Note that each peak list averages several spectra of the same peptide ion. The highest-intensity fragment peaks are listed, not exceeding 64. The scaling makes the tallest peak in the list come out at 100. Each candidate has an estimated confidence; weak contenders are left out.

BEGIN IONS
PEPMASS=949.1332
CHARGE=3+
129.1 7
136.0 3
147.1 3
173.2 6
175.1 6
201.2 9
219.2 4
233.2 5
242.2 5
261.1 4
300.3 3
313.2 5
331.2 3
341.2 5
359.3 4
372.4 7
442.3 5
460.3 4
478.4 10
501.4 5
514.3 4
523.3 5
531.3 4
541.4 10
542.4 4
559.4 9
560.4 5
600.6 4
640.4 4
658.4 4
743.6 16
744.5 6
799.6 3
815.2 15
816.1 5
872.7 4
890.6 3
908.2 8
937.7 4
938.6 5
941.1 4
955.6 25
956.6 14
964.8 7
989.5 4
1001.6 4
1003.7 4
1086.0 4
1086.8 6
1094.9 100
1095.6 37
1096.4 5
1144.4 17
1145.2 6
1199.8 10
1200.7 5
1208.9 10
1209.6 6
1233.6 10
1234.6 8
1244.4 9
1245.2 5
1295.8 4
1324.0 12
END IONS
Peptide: VTGTAEVPYLADENADEDPDLRVTVR
Posterior probability: 0.99
Bond coverage: 10 of 25
Stretches of unproven order: V1-T2, G3-T4, P8-L10, D12-D18, P19-D20, L21-V25
Identified fragments:
ion	m/z
a2+	173.2
y1+	175.1
b2+	201.2
b4-H2O+	341.2
b4+	359.3
y6++	372.4
y8++	478.4
a6+	531.3
b6-H2O+	541.4
b6-H2O+ isotope	542.4
b6+	559.4
b7-H2O+	640.4
b7+	658.4
y6+	743.6
y6+ isotope	744.5
y14++ or b16-H2O++	815.2
y15++	872.7
a9+	890.6
y16++	908.2
y8-H2O+	937.7
y8-NH3+	938.6
y8+	955.6
y8+ isotope	956.6
a10+	1003.7
y19++	1094.9
y20++	1144.4
y21++	1208.9
y22++	1244.4

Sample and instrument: This sample is of Zea mays origin. Fragmentation type: HCD. Fragment m/z values are accurate only to about 0.5.